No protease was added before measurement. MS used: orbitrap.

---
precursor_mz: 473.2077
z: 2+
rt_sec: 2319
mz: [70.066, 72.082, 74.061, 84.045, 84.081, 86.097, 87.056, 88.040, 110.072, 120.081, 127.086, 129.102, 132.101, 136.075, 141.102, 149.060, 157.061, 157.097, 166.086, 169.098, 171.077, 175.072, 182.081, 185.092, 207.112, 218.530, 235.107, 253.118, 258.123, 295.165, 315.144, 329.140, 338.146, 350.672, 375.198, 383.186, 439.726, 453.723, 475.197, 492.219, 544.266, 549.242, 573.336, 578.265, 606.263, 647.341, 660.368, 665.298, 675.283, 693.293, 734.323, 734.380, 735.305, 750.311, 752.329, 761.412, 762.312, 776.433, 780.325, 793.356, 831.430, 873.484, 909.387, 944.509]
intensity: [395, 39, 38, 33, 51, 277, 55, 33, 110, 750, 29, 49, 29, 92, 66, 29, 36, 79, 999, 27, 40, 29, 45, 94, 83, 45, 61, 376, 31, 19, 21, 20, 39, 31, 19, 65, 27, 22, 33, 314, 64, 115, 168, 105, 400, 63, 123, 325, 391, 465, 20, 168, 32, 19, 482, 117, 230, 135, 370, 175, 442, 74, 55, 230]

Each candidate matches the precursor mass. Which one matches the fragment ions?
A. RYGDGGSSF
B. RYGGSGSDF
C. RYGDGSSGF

The peptide is RYGDGGSSF (A). Matched fragment ions of the b and y series: 7 for A, 4 for B and 4 for C.

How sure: 0.99
Fragment ions:
y1: 166.086
y2: 253.118
b4: 492.219
b5: 549.242
b6: 606.263
b7: 693.293
b8: 780.325
y2-H2O: 235.107
b4-NH3: 475.197
b7-H2O: 675.283
b7-H2O++: 338.146
b8-H2O: 762.312
a6: 578.265
a7: 665.298
a8: 752.329
int. SS-H2O: 157.061
int. SS: 175.072
D immonium: 88.040
F immonium: 120.081
Y immonium: 136.075